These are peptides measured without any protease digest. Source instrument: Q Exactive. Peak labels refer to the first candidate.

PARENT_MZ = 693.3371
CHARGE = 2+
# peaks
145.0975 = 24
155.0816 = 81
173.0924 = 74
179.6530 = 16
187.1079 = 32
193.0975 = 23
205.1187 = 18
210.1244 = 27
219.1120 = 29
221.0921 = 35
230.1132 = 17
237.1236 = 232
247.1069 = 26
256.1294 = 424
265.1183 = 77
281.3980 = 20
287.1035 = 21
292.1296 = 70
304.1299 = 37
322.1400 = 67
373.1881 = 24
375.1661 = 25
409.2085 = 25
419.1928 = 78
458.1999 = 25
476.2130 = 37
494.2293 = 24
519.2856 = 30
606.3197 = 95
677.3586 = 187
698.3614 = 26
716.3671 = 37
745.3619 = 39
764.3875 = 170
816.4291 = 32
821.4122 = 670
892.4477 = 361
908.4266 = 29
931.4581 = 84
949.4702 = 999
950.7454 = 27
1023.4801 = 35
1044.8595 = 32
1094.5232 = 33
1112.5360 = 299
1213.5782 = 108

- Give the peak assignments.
  949.4702 y11, 821.4122 y9, 256.1294 b3-18, 892.4477 y10, 1112.5360 y12, 237.1236 internal TY-28, 677.3586 y7, 764.3875 y8, 1213.5782 y13, 606.3197 y6, 931.4581 y11-18, 155.0816 b2-18, 419.1928 b4-18, 265.1183 internal TY, 173.0924 b2, 292.1296 internal YGA, 322.1400 internal TYG, 304.1299 internal TYG-18, 476.2130 b5-18, 1023.4801 b11, 221.0921 internal YG, 1094.5232 b12, 187.1079 y2-18, 519.2856 y5, 247.1069 internal TY-18, 145.0975 a2, 494.2293 b5, 193.0975 internal YG-28, 205.1187 y2

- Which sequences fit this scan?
  ATTYGAGSASRASVS [0.99]

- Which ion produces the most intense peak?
  At m/z 949.4702: y11, corresponding to the last 11 residues (GAGSASRASVS), charge 1+.

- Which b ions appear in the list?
  b2, b5, b11 and b12.